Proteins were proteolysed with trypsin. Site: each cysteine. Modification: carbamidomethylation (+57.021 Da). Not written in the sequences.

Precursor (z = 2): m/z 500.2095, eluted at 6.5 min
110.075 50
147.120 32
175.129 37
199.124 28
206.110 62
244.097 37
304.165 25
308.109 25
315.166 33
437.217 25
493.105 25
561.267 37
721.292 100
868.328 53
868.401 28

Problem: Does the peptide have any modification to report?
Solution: The answer is no.

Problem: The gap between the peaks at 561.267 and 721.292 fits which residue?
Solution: gap=160.025; residue=cysteine (C) with carbamidomethylation; residue mass=160.031

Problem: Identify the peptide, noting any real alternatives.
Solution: MFCQEER
Probability correct: 0.95

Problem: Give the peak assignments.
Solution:
mz,ion
304.165,y2
561.267,y4
721.292,y5

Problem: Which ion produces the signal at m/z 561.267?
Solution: The peak at m/z 561.267 is the ion y4, which here means the last 4 residues (QEER), charge 1+.